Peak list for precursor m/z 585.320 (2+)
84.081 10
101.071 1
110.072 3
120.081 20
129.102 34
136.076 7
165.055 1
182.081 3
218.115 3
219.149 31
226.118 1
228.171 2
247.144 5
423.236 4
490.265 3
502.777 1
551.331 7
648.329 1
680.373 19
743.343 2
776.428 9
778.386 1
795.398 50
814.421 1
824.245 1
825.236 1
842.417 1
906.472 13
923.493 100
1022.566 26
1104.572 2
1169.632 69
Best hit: FVKDEKTRF
Match confidence: confident
Modified residues: none | Calculated mass: 1168.6241 Da | Intensity explained: 83% | Bonds covered: 7 of 8 | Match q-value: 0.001 | Protein: Coatomer subunit alpha (COPA, P53621) | Residues: 641-649 | Observed mass: 1168.625 Da | Residues the ladder does not order: T7-R8
Interpreted peaks: imm. K-NH3 = 84.08, imm. F = 120.08, a2 = 219.15, internal-VK = 228.17, b2 = 247.14, y3 = 423.24, b4 = 490.27, b8++ = 502.78, y4 = 551.33, y5 = 680.37, y6-NH3 = 778.39, y6 = 795.40, y7-NH3 = 906.47, y7 = 923.49, y8 = 1022.57, precursor = 1169.63

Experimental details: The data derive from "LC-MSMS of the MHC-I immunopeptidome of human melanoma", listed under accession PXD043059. In terms of species, the sample is from Homo sapiens. Enzyme field: none; sample not digested. Source instrument: orbitrap.